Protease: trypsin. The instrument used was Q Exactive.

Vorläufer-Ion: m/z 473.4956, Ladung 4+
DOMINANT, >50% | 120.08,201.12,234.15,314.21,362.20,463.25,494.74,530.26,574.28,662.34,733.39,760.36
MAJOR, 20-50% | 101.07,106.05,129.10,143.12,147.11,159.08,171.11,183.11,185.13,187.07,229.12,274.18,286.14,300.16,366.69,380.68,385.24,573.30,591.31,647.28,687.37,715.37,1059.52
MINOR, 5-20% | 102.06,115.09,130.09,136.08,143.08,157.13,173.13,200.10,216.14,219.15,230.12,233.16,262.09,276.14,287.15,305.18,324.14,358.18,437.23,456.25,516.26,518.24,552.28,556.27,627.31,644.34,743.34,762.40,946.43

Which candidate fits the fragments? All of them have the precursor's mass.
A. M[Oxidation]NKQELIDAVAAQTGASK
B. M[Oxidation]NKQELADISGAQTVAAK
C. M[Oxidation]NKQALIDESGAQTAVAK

A.

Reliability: 99%
Peak assignments:
y1 147.11
y2 234.15
y3 305.18
y4 362.20
y5 463.25
y6 591.31
y7 662.34
y8 733.39
y14 2+ 687.37
b2 262.09
b4 518.24
b5 647.28
b5 2+ 324.14
b6 760.36
b6 2+ 380.68
b7 2+ 437.23
b8 2+ 494.74
b9 1059.52
b9 2+ 530.26
y1-H2O 129.10
y1-NH3 130.09
y2-H2O 216.14
y6-H2O 573.30
y6-NH3 574.28
y6-H2O 2+ 287.15
y7-H2O 644.34
y8-H2O 715.37
b6-NH3 743.34
internal-AA-CO 115.09
internal-AA 143.08
internal-AV-CO 143.12
internal-TG 159.08
internal-AV 171.11
internal-DA 187.07
internal-AQ 200.10
internal-ID-CO 201.12
internal-ID 229.12
internal-QT 230.12
internal-DAV 286.14
internal-IDA 300.16
imm. Q 101.07
imm. E 102.06